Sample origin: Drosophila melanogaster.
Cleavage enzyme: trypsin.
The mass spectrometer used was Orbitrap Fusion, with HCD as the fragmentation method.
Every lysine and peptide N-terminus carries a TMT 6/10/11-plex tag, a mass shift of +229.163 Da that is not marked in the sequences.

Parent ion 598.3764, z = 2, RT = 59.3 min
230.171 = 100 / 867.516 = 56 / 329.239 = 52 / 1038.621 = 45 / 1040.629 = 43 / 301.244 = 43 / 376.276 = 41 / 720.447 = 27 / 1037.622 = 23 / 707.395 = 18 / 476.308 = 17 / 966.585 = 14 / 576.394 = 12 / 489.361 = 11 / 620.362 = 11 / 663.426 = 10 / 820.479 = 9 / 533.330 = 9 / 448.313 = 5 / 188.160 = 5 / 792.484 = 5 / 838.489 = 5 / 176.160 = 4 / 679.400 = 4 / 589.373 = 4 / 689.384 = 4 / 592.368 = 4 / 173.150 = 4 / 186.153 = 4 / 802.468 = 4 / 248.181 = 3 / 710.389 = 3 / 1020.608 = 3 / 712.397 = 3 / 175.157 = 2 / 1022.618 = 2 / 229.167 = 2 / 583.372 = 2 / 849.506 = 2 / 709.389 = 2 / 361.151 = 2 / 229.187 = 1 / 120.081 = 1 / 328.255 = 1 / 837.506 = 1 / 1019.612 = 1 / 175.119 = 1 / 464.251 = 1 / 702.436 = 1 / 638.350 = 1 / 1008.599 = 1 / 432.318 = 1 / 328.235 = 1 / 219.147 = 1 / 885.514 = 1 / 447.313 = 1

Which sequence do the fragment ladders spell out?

The precursor sits at m/z 598.3764 with charge 2+, so the neutral mass is 1194.738 Da.

Series: y; read from: C-terminus; start: water plus a proton (19.018):
y1 376.276: +357.258 = K(+229.16)
y2 489.361: +113.085 = L/I
y3 576.394: +87.033 = S
y4 663.426: +87.032 = S
y5 720.447: +57.021 = G
y6 867.516: +147.069 = F
Difference between MH+ and the last y ion: 328.23 = V with the terminal +229.16

b fragments, read from the N-terminus, starting with one proton (1.007):
b1 329.239: +328.232 = V with the terminal +229.16
b2 476.308: +147.069 = F
b3 533.330: +57.022 = G
b4 620.362: +87.032 = S
b5 707.395: +87.033 = S
b6 820.479: +113.084 = L/I
Interval from the last b ion to the full peptide (MH+ less H2O): 357.26 = K(+229.16)

The peptide assignment is VFGSSIK, for which the calculated mass is 1194.738 Da. The masses do not tell L from I, so that choice is not read from the ladders.

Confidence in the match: 99%
Peak identities: 120.081: immonium F | 230.171: tag ion | 301.244: a1 | 329.239: b1 | 376.276: y1 | 448.313: a2 | 476.308: b2 | 489.361: y2 | 533.330: b3 | 576.394: y3 | 589.373: p-H2O++ | 592.368: a4 | 620.362: b4 | 663.426: y4 | 679.400: a5 | 689.384: b5-H2O | 702.436: y5-H2O | 707.395: b5 | 720.447: y5 | 792.484: a6 | 802.468: b6-H2O | 820.479: b6 | 849.506: y6-H2O | 867.516: y6